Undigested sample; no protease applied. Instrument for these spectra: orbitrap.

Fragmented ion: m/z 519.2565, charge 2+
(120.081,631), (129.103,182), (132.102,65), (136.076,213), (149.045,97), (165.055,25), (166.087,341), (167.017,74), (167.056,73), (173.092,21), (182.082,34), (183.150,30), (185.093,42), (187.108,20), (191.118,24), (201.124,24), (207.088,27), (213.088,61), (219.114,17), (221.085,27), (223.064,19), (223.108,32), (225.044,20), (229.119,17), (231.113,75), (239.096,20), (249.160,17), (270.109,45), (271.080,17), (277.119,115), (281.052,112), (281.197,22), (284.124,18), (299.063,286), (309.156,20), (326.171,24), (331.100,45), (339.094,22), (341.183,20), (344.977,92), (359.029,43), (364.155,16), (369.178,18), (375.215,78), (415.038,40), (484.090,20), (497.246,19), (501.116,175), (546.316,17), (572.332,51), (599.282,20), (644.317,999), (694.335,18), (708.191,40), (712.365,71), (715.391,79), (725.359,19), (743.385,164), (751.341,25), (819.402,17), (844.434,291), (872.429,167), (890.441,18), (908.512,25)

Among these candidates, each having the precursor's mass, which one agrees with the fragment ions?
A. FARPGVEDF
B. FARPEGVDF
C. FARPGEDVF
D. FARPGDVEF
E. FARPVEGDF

Answer: D
b and y ions that find a matching peak: 6 for A, 6 for B, 6 for C, 8 for D and 6 for E.

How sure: 0.99
Peak labels: imm F at 120.081, y1 at 166.087, a2 at 191.118, VE-CO internal at 201.124, b2 at 219.114, VE internal at 229.119, PGD internal at 270.109, y2-H2O at 277.119, PGDV internal at 369.178, b3 at 375.215, b6 at 644.317, a7 at 715.391, b7 at 743.385, y7 at 819.402, a8 at 844.434, b8 at 872.429, y8 at 890.441